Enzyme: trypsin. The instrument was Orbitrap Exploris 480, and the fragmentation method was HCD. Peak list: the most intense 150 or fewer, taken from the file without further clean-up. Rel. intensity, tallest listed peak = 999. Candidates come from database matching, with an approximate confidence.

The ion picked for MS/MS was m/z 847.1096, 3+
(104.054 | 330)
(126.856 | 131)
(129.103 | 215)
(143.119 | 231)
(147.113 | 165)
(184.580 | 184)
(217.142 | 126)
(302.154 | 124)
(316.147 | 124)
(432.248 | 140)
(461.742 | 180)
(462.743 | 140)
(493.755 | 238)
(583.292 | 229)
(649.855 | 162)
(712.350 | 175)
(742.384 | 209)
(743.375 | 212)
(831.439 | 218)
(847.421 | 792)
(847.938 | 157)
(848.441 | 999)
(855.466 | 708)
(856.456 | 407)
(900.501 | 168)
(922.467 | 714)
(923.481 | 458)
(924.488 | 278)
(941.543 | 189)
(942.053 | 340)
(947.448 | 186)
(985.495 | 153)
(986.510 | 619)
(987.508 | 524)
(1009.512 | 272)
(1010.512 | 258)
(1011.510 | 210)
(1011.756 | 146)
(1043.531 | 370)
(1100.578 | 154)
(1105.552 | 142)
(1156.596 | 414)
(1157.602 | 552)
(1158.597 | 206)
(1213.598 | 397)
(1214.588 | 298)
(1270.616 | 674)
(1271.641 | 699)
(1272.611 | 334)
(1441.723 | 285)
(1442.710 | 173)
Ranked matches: {"AQEKGDLIMIGIGGFSPLEGFMTK": "90%"}
PTMs: none | Calculated monoisotopic mass: 2538.2862 Da | Error: +8.2 ppm | Explained intensity: 47% | Bond coverage: 10 of 23 | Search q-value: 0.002 | Source protein: sulfate adenylyltransferase (sat, A0A4P6HMC6) | Protein positions: 40-63 | Observed mass: 2538.307 Da | Cleavage: one end was not made by the enzyme | Order taken from the database: A1-L7, I10-G11, G14-F15, P17-E19, G20-T23
Labelled peaks:
104.054	M immonium
129.103	y_1-H2O
147.113	y_1
302.154	internal-MIG
461.742	y_8++
493.755	b_9++
583.292	y_5
712.350	y_14-NH3++
742.384	b_7
855.466	b_8
922.467	y_8
986.510	b_9
987.508	b_9 isotope
1009.512	y_9
1010.512	y_9 isotope
1011.510	y_9 2nd isotope
1156.596	b_11
1157.602	b_11 isotope
1158.597	b_11 2nd isotope
1213.598	y_11
1270.616	y_12